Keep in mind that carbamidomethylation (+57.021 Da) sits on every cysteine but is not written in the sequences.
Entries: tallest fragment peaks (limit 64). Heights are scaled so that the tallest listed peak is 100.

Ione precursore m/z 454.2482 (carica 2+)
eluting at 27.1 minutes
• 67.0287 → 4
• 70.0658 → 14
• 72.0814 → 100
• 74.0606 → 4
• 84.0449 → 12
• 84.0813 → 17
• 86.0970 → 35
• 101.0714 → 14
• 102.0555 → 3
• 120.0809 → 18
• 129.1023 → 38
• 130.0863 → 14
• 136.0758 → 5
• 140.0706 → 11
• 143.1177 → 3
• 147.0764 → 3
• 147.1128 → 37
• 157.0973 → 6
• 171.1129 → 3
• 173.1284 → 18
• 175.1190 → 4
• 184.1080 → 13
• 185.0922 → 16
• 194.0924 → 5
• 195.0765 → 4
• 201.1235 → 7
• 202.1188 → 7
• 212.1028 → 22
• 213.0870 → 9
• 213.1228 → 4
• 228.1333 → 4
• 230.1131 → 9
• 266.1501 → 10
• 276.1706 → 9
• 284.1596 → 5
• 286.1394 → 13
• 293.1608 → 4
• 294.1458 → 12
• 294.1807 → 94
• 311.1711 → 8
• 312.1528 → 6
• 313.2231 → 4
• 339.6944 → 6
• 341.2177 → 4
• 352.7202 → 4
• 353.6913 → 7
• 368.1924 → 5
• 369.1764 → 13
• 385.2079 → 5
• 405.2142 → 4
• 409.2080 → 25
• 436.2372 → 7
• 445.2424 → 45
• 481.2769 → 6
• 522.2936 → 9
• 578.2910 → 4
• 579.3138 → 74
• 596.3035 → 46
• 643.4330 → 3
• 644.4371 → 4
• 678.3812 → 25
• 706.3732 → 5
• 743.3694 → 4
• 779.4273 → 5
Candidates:
- QTVGLDFK (confident, 99%)
PTMs: none | Formula: C41H66N10O13 | Calculated mass: 906.4811 Da | Precursor mass error: +0.8 ppm | Share of listed intensity explained: 82% | Cleavages seen: 7 of 7 | Source protein: Aspartate aminotransferase (NEZAVI_LOCUS2797, A0A9P0E144) | Protein positions: 181-188 | Measured neutral mass: 906.482 Da | Order not fixed by the main ion series: none
Peak identities: immonium V 72.0814 | immonium T 74.0606 | immonium Q-NH3 84.0449 | immonium K-NH3 84.0813 | immonium L/I 86.0970 | a1 101.0714 | immonium F 120.0809 | y1-H2O 129.1023 | y1-NH3 130.0863 | int. GL-CO 143.1177 | y1 147.1128 | int. VG 157.0973 | int. GL 171.1129 | int. TV-CO 173.1284 | int. TV 201.1235 | a2 202.1188 | b2-H2O 212.1028 | b2-NH3 213.0870 | b2 230.1131 | y2-H2O 276.1706 | int. GLD 286.1394 | y2 294.1807 | b3-H2O 311.1711 | b3-NH3 312.1528 | y6²⁺ 339.6944 | b4-H2O 368.1924 | b4-NH3 369.1764 | int. VGLD 385.2079 | y3 409.2080 | p-H2O²⁺ 445.2424 | b5-H2O 481.2769 | y4 522.2936 | y5 579.3138 | b6-H2O 596.3035 | y6 678.3812 | b7-H2O 743.3694 | y7 779.4273

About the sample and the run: The sample originates from Nezara viridula. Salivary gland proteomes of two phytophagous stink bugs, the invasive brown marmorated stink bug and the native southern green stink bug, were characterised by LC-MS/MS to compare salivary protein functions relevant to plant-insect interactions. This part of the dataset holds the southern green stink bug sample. Experimental condition: material: salivary glands; sex and stage: mature female; extract: soluble protein extract, trypsin digest. Protease used: trypsin. MS/MS acquired on Q Exactive Plus.